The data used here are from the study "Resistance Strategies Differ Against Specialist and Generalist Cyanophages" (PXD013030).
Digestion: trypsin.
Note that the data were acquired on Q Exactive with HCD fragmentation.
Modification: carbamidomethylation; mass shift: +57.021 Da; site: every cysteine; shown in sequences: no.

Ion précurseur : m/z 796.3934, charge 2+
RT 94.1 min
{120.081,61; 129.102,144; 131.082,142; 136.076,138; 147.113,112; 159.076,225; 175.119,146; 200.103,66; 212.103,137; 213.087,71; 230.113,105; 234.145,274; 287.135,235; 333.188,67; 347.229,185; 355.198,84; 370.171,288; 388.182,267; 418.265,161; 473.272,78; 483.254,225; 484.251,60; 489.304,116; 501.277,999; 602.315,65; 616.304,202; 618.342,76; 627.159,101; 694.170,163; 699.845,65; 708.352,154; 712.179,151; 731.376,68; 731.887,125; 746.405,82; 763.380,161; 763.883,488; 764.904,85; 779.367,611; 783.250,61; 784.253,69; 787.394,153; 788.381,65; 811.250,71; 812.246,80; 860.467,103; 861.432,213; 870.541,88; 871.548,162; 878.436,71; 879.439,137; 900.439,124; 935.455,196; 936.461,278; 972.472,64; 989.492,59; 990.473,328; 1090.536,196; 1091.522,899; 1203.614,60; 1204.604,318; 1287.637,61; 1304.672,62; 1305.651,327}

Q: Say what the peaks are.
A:
y1 147.11
y2 234.15
y3 347.23
y4 418.27
y5 489.30
y6 618.34
y7 746.41
y8 861.43
y9 990.47
y10 1091.52
y11 1204.60
y12 1305.65
b2 159.08
b3 287.14
b4 388.18
b6 602.32
y1-H2O 129.10
y9-H2O 972.47
y12-H2O 1287.64
y13-H2O++ 708.35
b4-H2O 370.17
b5-H2O 483.25
a2 131.08
precursor-H2O++ 787.39
internal-AQ 200.10
internal-QT-H2O 212.10
internal-QT 230.11

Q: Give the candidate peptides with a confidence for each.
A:
* SAQTLTEDQQ[+0.9840]AALSK: very likely, 90%
* SAQTLTEDQ[+0.9840]QAALSK: long shot, 10%
Same sequence; the site is what is uncertain.

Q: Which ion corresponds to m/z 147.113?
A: The ion observed at m/z 147.113 is y1. It represents the last residue (K), charge 1+.

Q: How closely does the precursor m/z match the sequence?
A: The error is -0.9 ppm relative to the theoretical m/z of 796.3941.